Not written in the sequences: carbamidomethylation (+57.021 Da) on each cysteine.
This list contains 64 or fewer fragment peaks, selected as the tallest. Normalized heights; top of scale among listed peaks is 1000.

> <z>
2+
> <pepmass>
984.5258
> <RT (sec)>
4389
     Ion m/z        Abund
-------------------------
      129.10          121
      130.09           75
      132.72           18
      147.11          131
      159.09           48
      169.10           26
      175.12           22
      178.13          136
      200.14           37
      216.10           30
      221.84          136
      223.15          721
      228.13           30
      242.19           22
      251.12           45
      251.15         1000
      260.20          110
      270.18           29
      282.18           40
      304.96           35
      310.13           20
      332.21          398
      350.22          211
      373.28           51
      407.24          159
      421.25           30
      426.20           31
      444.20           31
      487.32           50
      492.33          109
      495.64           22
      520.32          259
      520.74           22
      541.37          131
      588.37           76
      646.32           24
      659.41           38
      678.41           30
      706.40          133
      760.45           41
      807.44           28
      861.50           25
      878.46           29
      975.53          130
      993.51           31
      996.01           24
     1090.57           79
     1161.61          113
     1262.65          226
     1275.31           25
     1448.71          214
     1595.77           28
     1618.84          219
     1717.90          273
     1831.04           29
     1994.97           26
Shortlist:
* HLVGLWTADNTTATNLLK: confident
Mods: none
Formula: C88H142N24O27
Precursor error: -5.4 ppm
Matched intensity: 86%
Backbone bonds with an ion: 16 of 17
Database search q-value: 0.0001
Residues the ladder does not order: H1-L2
Peaks accounted for:
y(1)-18	129.10
y(1)-17	130.09
y(1)	147.11
imm(W)	159.09
int. NL-28	200.14
int. NT	216.10
a(2)	223.15
int. NL	228.13
y(2)-18	242.19
b(2)	251.15
y(2)	260.20
int. LVG	270.18
b(3)-18	332.21
b(3)	350.22
y(3)	373.28
b(4)	407.24
y(4)	487.32
a(5)	492.33
b(5)	520.32
y(5)	588.37
b(12)-18^2	646.32
y(6)	659.41
a(6)	678.41
b(6)	706.40
y(7)	760.45
b(7)	807.44
y(8)	861.50
y(9)	975.53
b(9)	993.51
y(10)	1090.57
y(11)	1161.61
y(12)	1262.65
y(13)	1448.71
b(15)	1595.77
y(15)	1618.84
y(16)	1717.90

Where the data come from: The sample was sourced from Mus musculus. Sample conditions: material: male germ cells; fraction: fraction 5. Cleavage enzyme: trypsin. Note that the data were acquired on Q Exactive HF with HCD fragmentation.